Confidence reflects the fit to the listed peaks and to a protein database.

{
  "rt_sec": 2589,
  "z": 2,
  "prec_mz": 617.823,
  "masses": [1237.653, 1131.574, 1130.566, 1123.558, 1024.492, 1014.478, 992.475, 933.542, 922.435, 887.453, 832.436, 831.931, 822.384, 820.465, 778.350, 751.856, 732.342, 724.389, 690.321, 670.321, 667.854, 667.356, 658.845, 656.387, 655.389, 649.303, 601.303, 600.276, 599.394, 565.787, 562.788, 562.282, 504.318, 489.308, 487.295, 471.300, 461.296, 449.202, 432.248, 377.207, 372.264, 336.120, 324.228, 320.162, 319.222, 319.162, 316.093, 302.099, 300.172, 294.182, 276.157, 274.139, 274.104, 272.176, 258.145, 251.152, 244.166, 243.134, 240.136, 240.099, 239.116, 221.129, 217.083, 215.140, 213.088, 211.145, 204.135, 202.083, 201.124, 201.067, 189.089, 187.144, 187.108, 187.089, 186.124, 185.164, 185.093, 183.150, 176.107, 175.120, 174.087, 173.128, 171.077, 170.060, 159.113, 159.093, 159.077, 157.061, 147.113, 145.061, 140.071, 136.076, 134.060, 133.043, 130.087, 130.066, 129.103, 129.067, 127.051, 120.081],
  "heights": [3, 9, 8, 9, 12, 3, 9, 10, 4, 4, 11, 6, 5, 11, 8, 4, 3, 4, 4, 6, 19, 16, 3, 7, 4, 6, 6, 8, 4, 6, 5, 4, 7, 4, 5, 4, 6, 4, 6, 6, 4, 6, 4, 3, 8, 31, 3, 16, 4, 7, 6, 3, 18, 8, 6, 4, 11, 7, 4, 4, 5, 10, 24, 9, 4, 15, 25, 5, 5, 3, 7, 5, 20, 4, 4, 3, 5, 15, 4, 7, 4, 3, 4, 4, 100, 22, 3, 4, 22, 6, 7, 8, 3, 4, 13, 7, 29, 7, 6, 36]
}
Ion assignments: 147.113: y1+ +K, 244.166: y2+ +P, 372.264: y3+ +K, 820.465: y7+, 933.542: y8+ +L, 302.099: b2+ +[+57.0215]-DE, 129.103: y1-H2O+, 130.087: y1-NH3+, 145.061: a1+, 274.104: a2+, 136.076: Y immonium
First choice: [+57.0215]-DELGDYLKPK, probability 20%; D[+57.0215]ELGDYLKPK, probability 10%; DE[+57.0215]LGDYLKPK, probability 10%; something else, probability 60%
The peaks do not settle the modification site.
Precursor neutral mass: 1233.631 Da

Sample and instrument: The specimen is from Homo sapiens. Proteolysis: trypsin. The spectra come from LTQ Orbitrap, and fragmentation was by HCD.